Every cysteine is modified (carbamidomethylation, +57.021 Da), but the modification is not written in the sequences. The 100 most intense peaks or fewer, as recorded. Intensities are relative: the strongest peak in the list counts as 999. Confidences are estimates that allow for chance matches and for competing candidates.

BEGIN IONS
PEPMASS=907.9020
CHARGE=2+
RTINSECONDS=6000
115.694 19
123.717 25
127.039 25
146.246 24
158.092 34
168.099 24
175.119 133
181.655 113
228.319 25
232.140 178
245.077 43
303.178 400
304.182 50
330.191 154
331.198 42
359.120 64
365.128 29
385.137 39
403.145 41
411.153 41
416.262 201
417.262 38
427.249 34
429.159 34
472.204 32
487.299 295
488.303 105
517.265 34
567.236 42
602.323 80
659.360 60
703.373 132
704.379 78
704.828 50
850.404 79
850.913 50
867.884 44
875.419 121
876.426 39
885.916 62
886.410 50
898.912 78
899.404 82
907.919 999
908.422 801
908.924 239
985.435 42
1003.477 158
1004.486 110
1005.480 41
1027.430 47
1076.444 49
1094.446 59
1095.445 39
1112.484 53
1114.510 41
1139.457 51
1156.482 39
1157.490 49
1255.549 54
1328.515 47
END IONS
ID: DETTIVEGAGDTDAIAGR and an aluminium ion in place of three protons (+23.958 Da), position not fixed by the fragments (0.90)
Organism: Mycobacterium tuberculosis
Peak annotations: 158.092 y1-NH3; 175.119 y1; 232.140 y2; 245.077 b2; 303.178 y3; 304.182 y3 isotope; 403.145 int DTDA; 416.262 y4; 417.262 y4 isotope; 429.159 b4-H2O; 487.299 y5; 488.303 y5 isotope; 602.323 y6; 703.373 y7; 704.379 y7 isotope; 875.419 y9; 876.426 y9 isotope; 1003.477 y11; 1004.486 y11 isotope; 1005.480 y11 2nd isotope; 1139.457 y12-NH3; 1156.482 y12; 1157.490 y12 isotope; 1255.549 y13; 1328.515 b13

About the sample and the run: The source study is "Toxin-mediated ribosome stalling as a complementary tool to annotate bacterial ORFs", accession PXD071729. This sample is of Mycobacterium tuberculosis H37Rv origin. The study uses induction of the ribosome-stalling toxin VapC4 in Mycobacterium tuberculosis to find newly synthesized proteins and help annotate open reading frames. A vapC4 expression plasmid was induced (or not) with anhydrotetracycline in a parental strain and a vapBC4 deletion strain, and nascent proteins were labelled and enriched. Enzymatic digestion was performed using trypsin. For these measurements the instrument was Orbitrap Eclipse.